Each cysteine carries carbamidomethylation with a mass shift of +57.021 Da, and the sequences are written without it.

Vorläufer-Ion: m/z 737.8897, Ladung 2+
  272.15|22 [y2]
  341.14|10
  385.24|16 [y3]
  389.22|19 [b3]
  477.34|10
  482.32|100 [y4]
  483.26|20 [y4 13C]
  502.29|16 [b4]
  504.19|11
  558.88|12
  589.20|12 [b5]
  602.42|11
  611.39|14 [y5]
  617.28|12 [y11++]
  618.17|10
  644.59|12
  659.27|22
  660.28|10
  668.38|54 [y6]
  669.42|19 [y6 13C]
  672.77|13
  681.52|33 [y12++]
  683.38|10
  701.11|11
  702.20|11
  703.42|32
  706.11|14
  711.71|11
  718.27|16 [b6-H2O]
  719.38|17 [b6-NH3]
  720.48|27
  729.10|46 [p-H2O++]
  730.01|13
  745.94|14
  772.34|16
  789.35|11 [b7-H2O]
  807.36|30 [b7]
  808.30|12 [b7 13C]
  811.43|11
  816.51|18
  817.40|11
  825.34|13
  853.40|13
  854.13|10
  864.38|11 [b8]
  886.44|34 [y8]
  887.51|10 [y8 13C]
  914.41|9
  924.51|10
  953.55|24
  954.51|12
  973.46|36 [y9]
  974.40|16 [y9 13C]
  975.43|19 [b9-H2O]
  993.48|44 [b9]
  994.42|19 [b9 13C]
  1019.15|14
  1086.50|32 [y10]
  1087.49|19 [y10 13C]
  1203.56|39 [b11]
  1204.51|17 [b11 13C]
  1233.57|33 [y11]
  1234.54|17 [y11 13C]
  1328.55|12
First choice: IQM(ox)LSFAGEPLPR
Confidence: high
Modified residues: oxidation on M3
Elemental formula: C66H107N17O19S
Calculated mass: 1473.7650 Da
Intensity explained: 65%
Cleavages seen: 10 of 12
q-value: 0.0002

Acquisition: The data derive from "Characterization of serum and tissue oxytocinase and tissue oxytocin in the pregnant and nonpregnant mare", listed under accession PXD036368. The analysed material came from Equus caballus. Cleavage enzyme: trypsin. The instrument was Orbitrap Fusion. Expect fragment mass errors of up to 0.5 m/z.